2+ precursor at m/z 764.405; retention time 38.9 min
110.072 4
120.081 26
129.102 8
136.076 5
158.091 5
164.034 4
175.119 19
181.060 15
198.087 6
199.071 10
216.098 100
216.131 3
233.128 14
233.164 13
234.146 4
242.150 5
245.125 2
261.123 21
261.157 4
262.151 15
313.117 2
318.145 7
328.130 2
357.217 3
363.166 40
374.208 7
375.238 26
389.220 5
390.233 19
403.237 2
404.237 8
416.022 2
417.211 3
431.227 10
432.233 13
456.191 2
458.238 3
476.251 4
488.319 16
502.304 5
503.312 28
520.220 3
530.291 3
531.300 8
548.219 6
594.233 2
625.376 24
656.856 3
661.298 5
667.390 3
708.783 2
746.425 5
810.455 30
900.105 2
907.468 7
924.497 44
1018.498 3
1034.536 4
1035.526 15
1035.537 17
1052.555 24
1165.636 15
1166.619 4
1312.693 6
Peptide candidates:
1. SQFLQNGQHILSR, 99%
Mods: none
Explained intensity: 66%
Backbone bonds with an ion: 10 of 12
Protein: Leucine dehydrogenase (ldh, A0A0B6AUL4)
Protein positions: 351-363
Protein's organism: Priestia megaterium
Peak annotations: immonium H = 110.07 | immonium F = 120.08 | y1-NH3 = 158.09 | y1 = 175.12 | b2-H2O = 198.09 | b2-NH3 = 199.07 | b2 = 216.10 | FL-CO internal = 233.16 | LQ internal = 242.15 | y2-NH3 = 245.13 | FL internal = 261.16 | y2 = 262.15 | b3 = 363.17 | y3 = 375.24 | QFL internal = 389.22 | b4-H2O = 458.24 | b4 = 476.25 | y4 = 488.32 | y5 = 625.38 | y11^2 = 656.86 | y7 = 810.46 | y8-NH3 = 907.47 | y8 = 924.50 | y9-H2O = 1034.54 | y9-NH3 = 1035.54 | y9 = 1052.56 | y10 = 1165.64 | y11 = 1312.69

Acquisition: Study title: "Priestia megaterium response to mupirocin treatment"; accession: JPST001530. Sample species: Priestia megaterium NBRC 15308 = ATCC 14581. Sample conditions: strain: NBRC 15308 (ATCC 14581). Protease for the digest: trypsin. The peptides were measured on Q Exactive.